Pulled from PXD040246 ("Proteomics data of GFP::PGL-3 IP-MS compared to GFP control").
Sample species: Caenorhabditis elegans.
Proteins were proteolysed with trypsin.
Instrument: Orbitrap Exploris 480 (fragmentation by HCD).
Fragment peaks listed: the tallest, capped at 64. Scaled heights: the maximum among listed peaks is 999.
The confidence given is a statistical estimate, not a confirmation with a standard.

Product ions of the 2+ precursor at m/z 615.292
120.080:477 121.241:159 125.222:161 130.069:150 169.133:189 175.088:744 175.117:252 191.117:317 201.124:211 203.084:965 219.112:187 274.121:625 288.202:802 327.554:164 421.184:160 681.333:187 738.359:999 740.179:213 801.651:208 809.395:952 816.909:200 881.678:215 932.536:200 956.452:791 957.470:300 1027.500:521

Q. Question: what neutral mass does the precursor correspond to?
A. 1228.569 Da, obtained as 2 × (m/z − 1.00728).

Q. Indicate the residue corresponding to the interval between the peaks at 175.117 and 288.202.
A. Gap of 113.085 observed, consistent with residue mass 113.084 for leucine or isoleucine (L/I).

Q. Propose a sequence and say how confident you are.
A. MAAFAGFMDLR [confident]

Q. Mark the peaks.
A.
F immonium	120.08
a2	175.09
y1	175.12
internal-AF-CO	191.12
b2	203.08
internal-AF	219.11
b3	274.12
y2	288.20
b4	421.18
y5	681.33
y6	738.36
y7	809.40
y8	956.45
y9	1027.50